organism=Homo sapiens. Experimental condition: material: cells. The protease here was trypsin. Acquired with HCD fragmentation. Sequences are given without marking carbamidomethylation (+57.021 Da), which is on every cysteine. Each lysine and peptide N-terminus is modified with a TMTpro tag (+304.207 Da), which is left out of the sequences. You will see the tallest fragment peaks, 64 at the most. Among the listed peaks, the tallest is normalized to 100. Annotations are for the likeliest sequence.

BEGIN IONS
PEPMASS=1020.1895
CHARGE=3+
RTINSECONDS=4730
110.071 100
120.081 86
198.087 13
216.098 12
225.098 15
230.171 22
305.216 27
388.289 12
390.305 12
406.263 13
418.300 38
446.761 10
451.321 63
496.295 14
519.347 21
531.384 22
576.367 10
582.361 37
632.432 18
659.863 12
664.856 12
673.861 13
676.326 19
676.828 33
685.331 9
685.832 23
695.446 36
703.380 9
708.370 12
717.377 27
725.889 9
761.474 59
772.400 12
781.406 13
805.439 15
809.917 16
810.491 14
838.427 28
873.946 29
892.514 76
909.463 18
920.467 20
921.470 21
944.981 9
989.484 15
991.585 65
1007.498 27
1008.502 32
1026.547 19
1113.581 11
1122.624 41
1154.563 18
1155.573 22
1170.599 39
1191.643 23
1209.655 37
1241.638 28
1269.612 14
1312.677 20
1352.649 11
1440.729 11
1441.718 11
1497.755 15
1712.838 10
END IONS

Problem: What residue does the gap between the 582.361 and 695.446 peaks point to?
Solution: Gap of 113.085 observed, consistent with residue mass 113.084 for leucine or isoleucine (L/I).

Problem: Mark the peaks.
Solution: 110.071 = Imm-H, 198.087 = internal-SQ-H2O, 216.098 = internal-SQ, 225.098 = internal-SH, 305.216 = whole tag, 390.305 = a1, 418.300 = b1, 451.321 = y1, 531.384 = b2, 582.361 = y2, 632.432 = b3, 664.856 = b9-H2O^2, 673.861 = b9^2, 695.446 = y3, 708.370 = b10-H2O^2, 717.377 = b10^2, 761.474 = b4, 772.400 = b11-H2O^2, 781.406 = b11^2, 809.917 = b12^2, 838.427 = b13^2, 873.946 = b14^2, 892.514 = b5, 909.463 = b15^2, 944.981 = b16^2, 991.585 = b6, 1008.502 = b18-NH3^2, 1026.547 = y6, 1113.581 = y7, 1122.624 = b7, 1170.599 = y8, 1191.643 = b8-H2O, 1209.655 = b8, 1241.638 = y9, 1312.677 = y10, 1440.729 = y12, 1497.755 = y13, 1712.838 = y15

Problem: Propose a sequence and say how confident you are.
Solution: LLTEMVMSHSQGGAAAGSSEDLMK (very high, 99%)